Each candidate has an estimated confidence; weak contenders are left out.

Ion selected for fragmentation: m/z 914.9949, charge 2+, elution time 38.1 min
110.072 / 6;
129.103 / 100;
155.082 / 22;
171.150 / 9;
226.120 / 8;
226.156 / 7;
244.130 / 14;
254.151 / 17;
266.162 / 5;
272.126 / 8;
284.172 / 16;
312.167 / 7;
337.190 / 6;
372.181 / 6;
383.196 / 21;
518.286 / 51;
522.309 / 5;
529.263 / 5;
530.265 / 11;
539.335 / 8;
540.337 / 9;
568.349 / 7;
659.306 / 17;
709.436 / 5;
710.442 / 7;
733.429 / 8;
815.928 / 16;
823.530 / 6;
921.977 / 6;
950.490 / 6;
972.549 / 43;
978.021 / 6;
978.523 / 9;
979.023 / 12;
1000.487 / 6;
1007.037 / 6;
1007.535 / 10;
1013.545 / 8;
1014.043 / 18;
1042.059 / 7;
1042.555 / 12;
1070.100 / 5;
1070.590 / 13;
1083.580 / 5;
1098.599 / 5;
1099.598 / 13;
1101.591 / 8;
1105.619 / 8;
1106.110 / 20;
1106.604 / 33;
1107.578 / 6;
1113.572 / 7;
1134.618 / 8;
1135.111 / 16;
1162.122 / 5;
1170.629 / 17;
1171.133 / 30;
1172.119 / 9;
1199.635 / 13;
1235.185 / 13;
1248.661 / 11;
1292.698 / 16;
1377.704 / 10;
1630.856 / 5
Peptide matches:
* VVPGVEFEPMLIPHHK	90%
Mods: none; Precursor mass error: +2.6 ppm; Bond coverage: 7 of 15; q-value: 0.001; Source protein: Triacylglycerol hydrolase DDHD2 (DDHD2, O94830); Taxon: Homo sapiens; Observed mass: 1827.975 Da; Specificity: one end was not made by the enzyme
Annotated peaks:
284.172 → y2
518.286 → y4
972.549 → y8
1101.591 → y9
1248.661 → y10
1377.704 → y11
1630.856 → y14
815.928 → y14²⁺
129.103 → y1-H2O
266.162 → y2-H2O
1083.580 → y9-H2O
171.150 → a2
254.151 → internal-VPG
372.181 → internal-PHH
383.196 → internal-PGVE
530.265 → internal-PGVEF
659.306 → internal-PGVEFE
110.072 → immonium H

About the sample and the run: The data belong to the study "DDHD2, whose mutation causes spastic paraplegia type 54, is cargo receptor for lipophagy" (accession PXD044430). The material is from Homo sapiens. Recorded for this sample: strain: 293T; material: cell lysate; genotype: FLAG-DDHD2 overexpression; treatment: oleic acid; extract: anti-FLAG immunoprecipitation. Digestion protease: trypsin. Note that the data were acquired on Orbitrap Fusion Lumos with HCD fragmentation.